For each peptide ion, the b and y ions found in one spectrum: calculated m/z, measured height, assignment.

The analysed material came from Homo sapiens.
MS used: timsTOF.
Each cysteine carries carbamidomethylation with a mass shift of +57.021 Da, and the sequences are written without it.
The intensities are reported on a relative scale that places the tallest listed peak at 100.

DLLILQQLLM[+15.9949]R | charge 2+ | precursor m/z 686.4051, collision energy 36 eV
229.118 = 27 "b2";
322.154 = 23 "y2";
342.202 = 48 "b3";
435.238 = 17 "y3";
455.286 = 100 "b4";
548.323 = 14 "y4";
568.370 = 19 "b5";
676.381 = 16 "y5";
696.429 = 9 "b6";
804.440 = 34 "y6";
824.488 = 23 "b7";
917.524 = 82 "y7";
937.572 = 15 "b8";
1030.608 = 7 "y8";
1143.692 = 25 "y9"

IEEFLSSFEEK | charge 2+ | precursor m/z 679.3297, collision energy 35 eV
243.134 = 16 "b2";
276.155 = 34 "y2";
372.177 = 40 "b3";
405.198 = 12 "y3";
519.245 = 12 "b4";
552.266 = 29 "y4";
632.329 = 17 "b5";
639.298 = 23 "y5";
726.330 = 100 "y6";
839.415 = 49 "y7";
986.483 = 31 "y8";
1115.526 = 99 "y9";
1244.568 = 18 "y10"

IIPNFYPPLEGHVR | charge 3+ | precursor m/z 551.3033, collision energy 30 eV
274.187 = 30 "y2";
404.227 = 27 "y7++";
411.246 = 11 "y3";
452.754 = 100 "y8++";
468.268 = 15 "y4";
534.285 = 14 "y9++";
585.340 = 17 "b5";
597.310 = 34 "y5";
664.841 = 18 "y11++";
710.394 = 10 "y6";
713.367 = 48 "y12++";
739.396 = 14 "b13++";
807.447 = 36 "y7";
904.500 = 23 "y8";
1067.563 = 7 "y9";
1214.632 = 14 "y10"

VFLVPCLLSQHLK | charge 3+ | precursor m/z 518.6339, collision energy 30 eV
360.228 = 39 "b3";
397.256 = 35 "y3";
459.297 = 14 "b4";
499.776 = 35 "y8++";
525.314 = 55 "y4";
548.303 = 100 "y9++";
612.346 = 27 "y5";
716.380 = 31 "b6";
725.430 = 81 "y6";
838.515 = 34 "y7";
998.545 = 21 "y8";
1095.598 = 42 "y9";
1194.666 = 32 "y10"

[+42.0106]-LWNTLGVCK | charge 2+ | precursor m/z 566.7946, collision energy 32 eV
307.143 = 53 "y2";
342.181 = 63 "b2";
406.212 = 51 "y3";
456.224 = 43 "b3";
463.233 = 49 "y4";
557.272 = 38 "b4";
576.317 = 28 "y5";
670.356 = 32 "b5";
677.365 = 65 "y6";
727.377 = 48 "b6";
791.408 = 100 "y7";
977.487 = 37 "y8"

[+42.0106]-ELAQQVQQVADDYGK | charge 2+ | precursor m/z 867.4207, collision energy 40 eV
285.145 = 44 "b2";
367.198 = 14 "y3";
482.225 = 31 "y4";
484.240 = 49 "b4";
597.251 = 83 "y5";
612.299 = 100 "b5";
668.289 = 56 "y6";
711.367 = 34 "b6";
767.357 = 37 "y7";
839.426 = 38 "b7";
895.416 = 43 "y8";
967.484 = 18 "b8";
1023.474 = 52 "y9";
1066.553 = 28 "b9";
1122.543 = 50 "y10";
1137.590 = 28 "b10";
1250.601 = 19 "y11";
1367.644 = 17 "b12";
1378.660 = 39 "y12";
1449.697 = 43 "y13"

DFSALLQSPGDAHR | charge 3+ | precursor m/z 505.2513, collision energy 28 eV
263.103 = 46 "b2";
312.178 = 69 "y2";
350.135 = 24 "b3";
383.215 = 60 "y3";
421.172 = 45 "b4";
534.256 = 55 "b5";
582.810 = 86 "y11++";
626.326 = 32 "y12++";
652.316 = 100 "y6";
739.348 = 34 "y7";
867.407 = 21 "y8";
980.491 = 20 "y9"